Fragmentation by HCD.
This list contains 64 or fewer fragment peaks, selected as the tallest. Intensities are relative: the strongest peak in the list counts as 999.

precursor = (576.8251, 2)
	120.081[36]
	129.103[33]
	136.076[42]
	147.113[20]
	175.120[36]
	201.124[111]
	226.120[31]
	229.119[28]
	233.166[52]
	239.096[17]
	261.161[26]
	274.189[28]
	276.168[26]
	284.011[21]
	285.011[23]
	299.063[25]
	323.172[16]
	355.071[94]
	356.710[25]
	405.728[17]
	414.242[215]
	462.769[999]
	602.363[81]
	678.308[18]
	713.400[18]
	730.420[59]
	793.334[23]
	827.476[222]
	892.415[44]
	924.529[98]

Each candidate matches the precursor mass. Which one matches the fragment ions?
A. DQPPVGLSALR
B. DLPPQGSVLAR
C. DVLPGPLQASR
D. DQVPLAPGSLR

DLPPQGSVLAR, option B.

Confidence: 99%
Fragment assignments: 175.120 -> y1 +R, 602.363 -> y6, 730.420 -> y7 +Q, 827.476 -> y8 +P, 414.242 -> y8^2, 924.529 -> y9 +P, 462.769 -> y9^2, 229.119 -> b2 +DL, 713.400 -> y7-17, 356.710 -> y7-18^2, 405.728 -> y8-17^2, 678.308 -> b7-17, 201.124 -> a2, 226.120 -> internal-PQ, 323.172 -> internal-PPQ